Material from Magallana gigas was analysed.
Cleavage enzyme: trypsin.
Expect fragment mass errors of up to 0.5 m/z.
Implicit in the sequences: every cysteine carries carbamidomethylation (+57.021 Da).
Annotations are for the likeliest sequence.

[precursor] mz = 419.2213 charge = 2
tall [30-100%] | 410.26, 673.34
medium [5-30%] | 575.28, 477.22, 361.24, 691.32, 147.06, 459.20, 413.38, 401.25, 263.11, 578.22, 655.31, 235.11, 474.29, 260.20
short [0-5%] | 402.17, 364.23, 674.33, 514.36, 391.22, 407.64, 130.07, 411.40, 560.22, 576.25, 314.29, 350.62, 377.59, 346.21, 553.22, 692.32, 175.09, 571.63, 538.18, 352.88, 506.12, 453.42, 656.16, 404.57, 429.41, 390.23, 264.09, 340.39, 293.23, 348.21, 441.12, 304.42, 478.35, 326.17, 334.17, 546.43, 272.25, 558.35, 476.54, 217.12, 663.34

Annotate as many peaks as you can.
parent-H2O²⁺ 410.26, b6-H2O 673.34, y5 575.28, b4 477.22, y3 361.24, b6 691.32, y1 147.06, b4-H2O 459.20, b2 263.11, b5 578.22, a2 235.11, y4 474.29, y2 260.20, b3 364.23, b6-H2O 13C 674.33, y1-NH3 130.07, b5-H2O 560.22, y5 13C 576.25, b6 13C 692.32, b4 13C 478.35

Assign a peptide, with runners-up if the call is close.
1. DFTITIQ | 99%

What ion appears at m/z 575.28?
Assignment for m/z 575.28: y5, i.e. the last 5 residues (TITIQ), charge 1+.

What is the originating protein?
Neutral alpha-glucosidase AB (CGI_10028648, K1RB91), residues 928 to 934.

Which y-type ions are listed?
y1, y2, y3, y4 and y5.

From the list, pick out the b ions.
b2, b3, b4, b5 and b6.